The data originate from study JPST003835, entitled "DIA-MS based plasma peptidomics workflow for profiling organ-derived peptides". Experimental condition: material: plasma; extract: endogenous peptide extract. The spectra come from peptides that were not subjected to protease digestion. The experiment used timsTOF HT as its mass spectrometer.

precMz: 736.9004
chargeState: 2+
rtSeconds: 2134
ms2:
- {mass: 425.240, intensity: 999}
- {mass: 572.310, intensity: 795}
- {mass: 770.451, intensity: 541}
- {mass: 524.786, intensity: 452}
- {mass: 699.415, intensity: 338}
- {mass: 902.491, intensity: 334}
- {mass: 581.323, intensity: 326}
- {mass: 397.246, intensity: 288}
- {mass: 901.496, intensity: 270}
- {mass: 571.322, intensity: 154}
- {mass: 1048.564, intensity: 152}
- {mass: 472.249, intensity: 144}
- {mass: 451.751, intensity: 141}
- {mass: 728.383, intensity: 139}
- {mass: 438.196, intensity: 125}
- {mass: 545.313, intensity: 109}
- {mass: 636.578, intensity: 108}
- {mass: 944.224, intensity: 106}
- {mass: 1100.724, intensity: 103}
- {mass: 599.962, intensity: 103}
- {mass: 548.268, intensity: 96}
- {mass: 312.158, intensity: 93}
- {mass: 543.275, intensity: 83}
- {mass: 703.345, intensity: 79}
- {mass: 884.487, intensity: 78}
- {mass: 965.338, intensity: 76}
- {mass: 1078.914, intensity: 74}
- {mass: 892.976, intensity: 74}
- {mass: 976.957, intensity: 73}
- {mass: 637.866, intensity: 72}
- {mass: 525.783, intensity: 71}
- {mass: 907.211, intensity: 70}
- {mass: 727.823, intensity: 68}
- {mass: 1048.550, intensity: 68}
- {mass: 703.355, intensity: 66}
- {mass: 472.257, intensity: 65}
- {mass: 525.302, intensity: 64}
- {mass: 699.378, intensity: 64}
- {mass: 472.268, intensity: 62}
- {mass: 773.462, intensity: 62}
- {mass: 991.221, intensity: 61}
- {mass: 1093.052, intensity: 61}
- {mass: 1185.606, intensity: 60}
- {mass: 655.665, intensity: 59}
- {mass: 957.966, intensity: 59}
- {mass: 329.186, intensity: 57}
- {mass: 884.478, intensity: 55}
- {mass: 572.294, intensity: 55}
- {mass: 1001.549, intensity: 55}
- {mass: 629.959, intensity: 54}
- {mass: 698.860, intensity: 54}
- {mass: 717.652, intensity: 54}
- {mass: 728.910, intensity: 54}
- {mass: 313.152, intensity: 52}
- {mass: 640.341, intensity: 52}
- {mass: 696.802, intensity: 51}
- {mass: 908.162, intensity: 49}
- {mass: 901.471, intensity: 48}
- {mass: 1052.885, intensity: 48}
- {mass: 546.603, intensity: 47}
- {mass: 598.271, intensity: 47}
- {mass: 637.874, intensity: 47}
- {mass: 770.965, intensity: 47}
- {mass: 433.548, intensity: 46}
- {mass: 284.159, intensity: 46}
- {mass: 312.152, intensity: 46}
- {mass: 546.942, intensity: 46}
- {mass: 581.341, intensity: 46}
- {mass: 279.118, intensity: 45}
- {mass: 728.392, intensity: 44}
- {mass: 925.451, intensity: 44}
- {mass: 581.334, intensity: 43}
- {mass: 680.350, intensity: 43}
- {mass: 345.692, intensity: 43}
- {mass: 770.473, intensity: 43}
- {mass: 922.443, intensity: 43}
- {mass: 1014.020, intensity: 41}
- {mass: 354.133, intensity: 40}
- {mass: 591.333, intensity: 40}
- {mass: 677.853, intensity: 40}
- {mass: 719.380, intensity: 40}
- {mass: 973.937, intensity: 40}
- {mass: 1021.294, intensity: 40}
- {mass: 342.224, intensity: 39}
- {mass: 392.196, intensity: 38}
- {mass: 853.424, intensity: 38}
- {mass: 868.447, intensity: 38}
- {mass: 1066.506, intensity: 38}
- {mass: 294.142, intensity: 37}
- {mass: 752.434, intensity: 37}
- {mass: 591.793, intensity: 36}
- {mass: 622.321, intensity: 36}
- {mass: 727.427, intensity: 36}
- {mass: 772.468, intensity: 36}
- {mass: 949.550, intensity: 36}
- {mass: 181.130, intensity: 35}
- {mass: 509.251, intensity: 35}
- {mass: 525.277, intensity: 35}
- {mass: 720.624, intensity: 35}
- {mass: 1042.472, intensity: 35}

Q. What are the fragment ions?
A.
- y4, 472.249
- y5 +V, 571.322
- y6 +K, 699.415
- y7 +A, 770.451
- y8 +M, 901.496
- y9 +F, 1048.564
- y9 2+, 524.786
- y10 2+ +L, 581.323
- y11 2+ +I, 637.866
- b3 +[Gln->pyro-Glu]-QSI, 312.158
- b4 +L, 425.240
- b5 +F, 572.310
- b6 +M, 703.345
- b8 +AK, 902.491
- b8 2+, 451.751
- b9 +V, 1001.549
- b3-H2O, 294.142
- b8-H2O, 884.478
- a3, 284.159
- a4, 397.246
- precursor-NH3 2+, 728.383
- FM internal, 279.118

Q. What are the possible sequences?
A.
- [Gln->pyro-Glu]-QSILFMAKVNNPK - 99%

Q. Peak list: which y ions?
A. y4, y5, y6, y7, y8, y9, y10 and y11.